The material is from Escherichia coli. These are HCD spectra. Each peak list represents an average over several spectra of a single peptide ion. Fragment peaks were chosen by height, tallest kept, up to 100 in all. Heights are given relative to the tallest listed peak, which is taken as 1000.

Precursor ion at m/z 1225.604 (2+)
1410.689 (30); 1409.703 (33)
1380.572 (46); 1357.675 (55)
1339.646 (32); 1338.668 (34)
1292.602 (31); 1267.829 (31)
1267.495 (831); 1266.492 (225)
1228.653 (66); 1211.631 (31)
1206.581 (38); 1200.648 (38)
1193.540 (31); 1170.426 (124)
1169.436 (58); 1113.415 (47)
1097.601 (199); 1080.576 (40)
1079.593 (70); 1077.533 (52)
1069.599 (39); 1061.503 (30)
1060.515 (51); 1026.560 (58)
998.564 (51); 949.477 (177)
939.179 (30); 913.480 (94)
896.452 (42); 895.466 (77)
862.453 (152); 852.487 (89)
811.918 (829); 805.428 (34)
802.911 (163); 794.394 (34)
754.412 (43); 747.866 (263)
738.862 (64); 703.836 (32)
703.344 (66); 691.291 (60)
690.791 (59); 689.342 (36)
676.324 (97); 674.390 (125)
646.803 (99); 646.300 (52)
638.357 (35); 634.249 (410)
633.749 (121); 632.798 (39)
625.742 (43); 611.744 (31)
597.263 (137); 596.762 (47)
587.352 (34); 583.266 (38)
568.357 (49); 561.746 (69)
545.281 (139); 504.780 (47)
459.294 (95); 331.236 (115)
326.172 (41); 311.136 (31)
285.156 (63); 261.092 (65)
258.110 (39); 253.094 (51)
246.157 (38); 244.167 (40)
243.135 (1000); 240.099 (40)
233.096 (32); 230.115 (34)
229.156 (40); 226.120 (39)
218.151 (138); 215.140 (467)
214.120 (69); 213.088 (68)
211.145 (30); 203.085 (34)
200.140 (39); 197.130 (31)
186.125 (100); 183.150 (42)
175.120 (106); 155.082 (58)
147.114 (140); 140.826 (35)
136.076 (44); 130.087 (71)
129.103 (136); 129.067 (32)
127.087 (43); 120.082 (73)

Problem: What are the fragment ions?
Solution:
147.114  y1
218.151  y2
331.236  y3
459.294  y5
587.352  y6
674.390  y7
805.428  y8
862.453  y9
949.477  y10
1077.533  y11
1206.581  y12
913.480  b8
1026.560  b9
1097.601  b10
1060.515  b20^2+
129.103  y1-18
130.087  y1-17
200.140  y2-18
703.836  y14-18^2+
213.088  b2-18
326.172  b3-18
895.466  b8-18
896.452  b8-17
1079.593  b10-18
1080.576  b10-17
998.564  a9
1069.599  a10

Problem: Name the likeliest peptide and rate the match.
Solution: {"ETLADRLNLAM(+15.99)EQSGMSQGALAK": 0.99}

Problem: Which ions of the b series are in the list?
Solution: b8, b9, b10 and b20.

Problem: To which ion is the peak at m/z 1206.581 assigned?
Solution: Peak at m/z 1206.581, assigned y12: the last 12 residues (EQSGMSQGALAK), charge 1+.